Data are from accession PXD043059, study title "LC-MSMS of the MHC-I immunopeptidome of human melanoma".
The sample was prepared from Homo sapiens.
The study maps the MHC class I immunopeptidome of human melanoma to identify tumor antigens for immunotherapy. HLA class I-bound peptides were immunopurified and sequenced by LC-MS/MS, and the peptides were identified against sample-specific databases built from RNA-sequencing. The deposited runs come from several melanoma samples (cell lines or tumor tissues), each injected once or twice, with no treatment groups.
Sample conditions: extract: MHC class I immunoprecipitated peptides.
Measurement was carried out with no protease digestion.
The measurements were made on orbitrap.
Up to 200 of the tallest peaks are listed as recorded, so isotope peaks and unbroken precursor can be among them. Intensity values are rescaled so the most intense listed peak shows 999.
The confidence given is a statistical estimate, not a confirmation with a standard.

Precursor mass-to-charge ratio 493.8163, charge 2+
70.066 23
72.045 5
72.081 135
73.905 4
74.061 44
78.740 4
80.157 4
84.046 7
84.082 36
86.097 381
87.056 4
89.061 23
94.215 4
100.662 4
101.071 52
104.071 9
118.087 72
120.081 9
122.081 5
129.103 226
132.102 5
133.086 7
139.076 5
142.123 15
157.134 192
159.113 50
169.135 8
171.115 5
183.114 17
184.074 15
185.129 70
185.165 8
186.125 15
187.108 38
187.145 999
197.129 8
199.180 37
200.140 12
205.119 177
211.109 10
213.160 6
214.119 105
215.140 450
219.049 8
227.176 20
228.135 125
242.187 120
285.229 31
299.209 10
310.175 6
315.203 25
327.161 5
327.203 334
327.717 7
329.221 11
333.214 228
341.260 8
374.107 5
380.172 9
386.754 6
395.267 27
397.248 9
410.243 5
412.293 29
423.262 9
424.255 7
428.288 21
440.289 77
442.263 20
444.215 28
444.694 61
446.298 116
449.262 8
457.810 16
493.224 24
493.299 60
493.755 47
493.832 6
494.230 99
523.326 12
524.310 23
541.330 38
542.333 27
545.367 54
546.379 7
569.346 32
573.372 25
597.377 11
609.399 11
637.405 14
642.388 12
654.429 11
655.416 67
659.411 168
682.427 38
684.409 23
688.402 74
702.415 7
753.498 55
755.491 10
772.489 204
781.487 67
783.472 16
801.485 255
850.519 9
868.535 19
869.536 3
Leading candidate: TLLNVIKSV
Conf.: 99%
PTMs: none
Explained intensity: 67%
Cleavages seen: 7 of 8
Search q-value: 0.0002
Neutral mass: 985.618 Da
Order taken from the database: T1-L2
Ion assignments: immonium V = 72.081; a1 = 74.061; immonium K-NH3 = 84.082; immonium L/I = 86.097; immonium N = 87.056; y1 = 118.087; int(VI-CO) = 185.165; int(NV-CO) = 186.125; y2-H2O = 187.108; a2 = 187.145; b2-H2O = 197.129; int(LL-CO) = 199.180; int(LN-CO) = 200.140; y2 = 205.119; int(VI) = 213.160; int(NV) = 214.119; b2 = 215.140; int(LL) = 227.176; int(LN) = 228.135; int(IK) = 242.187; y3-H2O = 315.203; int(LNV) = 327.203; int(IKS) = 329.221; y3 = 333.214; y7^2 = 386.754; b4-H2O = 424.255; y4-H2O = 428.288; int(LLNV) = 440.289; b4 = 442.263; y4 = 446.298; b5-H2O = 523.326; b5-NH3 = 524.310; b5 = 541.330; b5 isotope = 542.333; y5 = 545.367; y6-NH3 = 642.388; y6 = 659.411; y7 = 772.489
Probable second peptide in the scan: ALLDRIVSV, 2+, precursor 493.31. Ions: b2 = 185.129; b5 = 569.346; y5 = 573.372; b6 = 682.427; y6 = 688.402; y7 = 801.485